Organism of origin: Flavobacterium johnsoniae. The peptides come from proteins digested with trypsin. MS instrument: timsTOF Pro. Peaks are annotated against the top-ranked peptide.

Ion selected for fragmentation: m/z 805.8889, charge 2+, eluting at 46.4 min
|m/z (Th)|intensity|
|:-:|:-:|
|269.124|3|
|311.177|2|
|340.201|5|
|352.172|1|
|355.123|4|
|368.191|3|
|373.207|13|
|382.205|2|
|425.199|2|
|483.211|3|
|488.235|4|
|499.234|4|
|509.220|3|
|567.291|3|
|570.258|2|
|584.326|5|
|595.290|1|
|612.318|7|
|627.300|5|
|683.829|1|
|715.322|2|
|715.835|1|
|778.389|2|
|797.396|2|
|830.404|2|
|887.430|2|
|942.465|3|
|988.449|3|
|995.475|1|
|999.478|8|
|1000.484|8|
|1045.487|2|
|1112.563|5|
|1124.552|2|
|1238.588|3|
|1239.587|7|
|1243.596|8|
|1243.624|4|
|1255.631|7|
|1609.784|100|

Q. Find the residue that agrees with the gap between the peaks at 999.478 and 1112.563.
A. Observed 113.085, residue mass 113.084, matched to leucine or isoleucine (L/I).

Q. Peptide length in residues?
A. It has 14 residues.

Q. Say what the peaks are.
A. 269.124 = b3, 340.201 = a4, 368.191 = b4, 373.207 = y3, 488.235 = y4, 499.234 = b5, 570.258 = internal YYKD, 584.326 = a6, 595.290 = b6-NH3, 612.318 = b6, 942.465 = y7, 995.475 = b9, 999.478 = y8, 1000.484 = y8 M+1, 1112.563 = y9, 1238.588 = b11, 1243.596 = y10

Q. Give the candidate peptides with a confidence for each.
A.
  GPNVMLGYYKDPEK | good, 90%

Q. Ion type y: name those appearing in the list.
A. y3, y4, y7, y8, y9 and y10.